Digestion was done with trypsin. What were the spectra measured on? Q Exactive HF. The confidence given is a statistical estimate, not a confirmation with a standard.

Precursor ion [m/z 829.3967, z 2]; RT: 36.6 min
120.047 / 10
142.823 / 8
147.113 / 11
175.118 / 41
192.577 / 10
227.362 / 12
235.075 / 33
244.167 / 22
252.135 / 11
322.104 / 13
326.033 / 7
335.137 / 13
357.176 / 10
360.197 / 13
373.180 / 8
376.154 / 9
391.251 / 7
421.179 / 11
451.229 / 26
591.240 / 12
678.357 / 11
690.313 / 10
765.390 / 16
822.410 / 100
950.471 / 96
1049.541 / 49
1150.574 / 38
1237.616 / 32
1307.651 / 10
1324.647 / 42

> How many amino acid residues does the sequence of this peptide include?
15 residues.

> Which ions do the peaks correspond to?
[(175.118, "y1"), (451.229, "y3"), (678.357, "y5"), (765.390, "y6"), (822.410, "y7"), (950.471, "y8"), (1049.541, "y9"), (1150.574, "y10"), (1237.616, "y11"), (1324.647, "y12"), (421.179, "b4"), (357.176, "b4-CH4SO"), (591.240, "b6-H2O"), (690.313, "b7-H2O"), (235.075, "int. SM[Oxidation]"), (322.104, "int. SM[Oxidation]S")]

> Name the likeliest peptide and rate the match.
#1 VSM[Oxidation]SSTVQGSNIFER (confidence 99%)

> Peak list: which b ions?
b4.